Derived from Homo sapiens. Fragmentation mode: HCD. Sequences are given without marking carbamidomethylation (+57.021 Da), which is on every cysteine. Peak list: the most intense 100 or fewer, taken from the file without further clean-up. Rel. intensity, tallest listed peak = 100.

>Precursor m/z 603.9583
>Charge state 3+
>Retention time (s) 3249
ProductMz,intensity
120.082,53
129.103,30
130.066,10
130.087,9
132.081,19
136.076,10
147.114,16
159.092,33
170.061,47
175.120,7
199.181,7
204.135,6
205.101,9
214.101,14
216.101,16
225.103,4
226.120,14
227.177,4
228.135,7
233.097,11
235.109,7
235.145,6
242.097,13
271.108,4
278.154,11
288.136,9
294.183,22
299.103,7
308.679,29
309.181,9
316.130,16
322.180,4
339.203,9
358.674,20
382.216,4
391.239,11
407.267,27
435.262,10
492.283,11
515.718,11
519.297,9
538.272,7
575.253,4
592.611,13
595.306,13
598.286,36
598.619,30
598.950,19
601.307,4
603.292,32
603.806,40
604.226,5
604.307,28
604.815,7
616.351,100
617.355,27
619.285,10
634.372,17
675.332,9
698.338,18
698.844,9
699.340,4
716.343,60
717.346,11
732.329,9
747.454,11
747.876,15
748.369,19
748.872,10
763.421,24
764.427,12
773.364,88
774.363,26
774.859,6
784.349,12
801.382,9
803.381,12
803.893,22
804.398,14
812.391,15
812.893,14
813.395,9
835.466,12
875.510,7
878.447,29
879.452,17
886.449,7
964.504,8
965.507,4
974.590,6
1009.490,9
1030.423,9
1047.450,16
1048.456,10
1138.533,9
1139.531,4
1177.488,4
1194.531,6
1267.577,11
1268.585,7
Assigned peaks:
| m/z | ion |
|---|---|
| 147.11 | y1 +K |
| 278.15 | y2 +M |
| 391.24 | y3 +L |
| 519.30 | y4 +Q |
| 616.35 | y5 +P |
| 308.68 | y5++ |
| 763.42 | y6 +F |
| 382.22 | y6++ |
| 878.45 | y7 +D |
| 1009.49 | y8 +M |
| 1138.53 | y9 +E |
| 1267.58 | y10 +E |
| 698.34 | y11++ +K |
| 747.88 | y12++ +V |
| 812.39 | y13++ +E |
| 316.13 | b2 +WE |
| 801.38 | b6 |
| 1047.45 | b8 +MD |
| 129.10 | y1-H2O |
| 130.09 | y1-NH3 |
| 784.35 | b6-NH3 |
| 1030.42 | b8-NH3 |
| 515.72 | b8-NH3++ |
| 1177.49 | b9-NH3 |
| 288.14 | a2 |
| 598.29 | parent-NH3+++ |
| 226.12 | int. PQ |
| 339.20 | int. PQL |
| 120.08 | imm(F) |
| 159.09 | imm(W) |
| 309.18 | y5++ iso1 |
| 598.62 | parent-NH3+++ iso1 |
| 598.95 | parent-NH3+++ iso2 |
| 617.36 | y5 iso1 |
| 698.84 | y11++ iso1 |
| 699.34 | y11++ iso2 |
| 764.43 | y6 iso1 |
| 812.89 | y13++ iso1 |
| 813.40 | y13++ iso2 |
| 879.45 | y7 iso1 |
| 1048.46 | b8 iso1 |
| 1139.53 | y9 iso1 |
| 1268.59 | y10 iso1 |
Peptide: WEVKEEMDFPQLMK, probability 99%
PTMs: none; Theoretical neutral mass: 1808.8477 Da; Backbone bonds with an ion: 13 of 13; Protein's organism: Homo sapiens